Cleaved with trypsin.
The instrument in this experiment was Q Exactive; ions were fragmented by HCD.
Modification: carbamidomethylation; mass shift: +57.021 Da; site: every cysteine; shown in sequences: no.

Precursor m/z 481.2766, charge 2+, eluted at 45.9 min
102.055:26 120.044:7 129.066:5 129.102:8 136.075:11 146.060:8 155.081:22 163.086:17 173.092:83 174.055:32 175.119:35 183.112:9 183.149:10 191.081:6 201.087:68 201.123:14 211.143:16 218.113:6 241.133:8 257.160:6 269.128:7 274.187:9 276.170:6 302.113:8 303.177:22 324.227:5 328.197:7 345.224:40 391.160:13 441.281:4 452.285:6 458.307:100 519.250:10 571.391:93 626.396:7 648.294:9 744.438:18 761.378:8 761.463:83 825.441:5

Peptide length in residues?
8 residues in total.

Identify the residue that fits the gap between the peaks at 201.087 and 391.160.
Subtraction gives 190.073, which matches the residue mass of tryptophan (W) with oxidation to kynurenine (190.074).

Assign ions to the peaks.
| m/z | ion |
|---|---|
| 175.12 | y1 +R |
| 274.19 | y2 +V |
| 345.22 | y3 +A |
| 458.31 | y4 +L |
| 571.39 | y5 +L |
| 761.46 | y6 +W(+3.99) |
| 201.09 | b2 +AE |
| 391.16 | b3 +W(+3.99) |
| 257.16 | y2-NH3 |
| 328.20 | y3-NH3 |
| 441.28 | y4-NH3 |
| 744.44 | y6-NH3 |
| 173.09 | a2 |
| 102.06 | imm E |

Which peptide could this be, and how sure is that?
1) AEW(+3.99)LLAVR (confidence 90%)

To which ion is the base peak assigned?
Peak m/z 458.307 -> y4: the last 4 residues (LAVR), charge 1+.

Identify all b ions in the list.
b2 and b3.

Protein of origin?
L-aminoadipate-semialdehyde dehydrogenase-phosphopantetheinyl transferase (AASDHPPT, Q9NRN7), residues 31 to 38.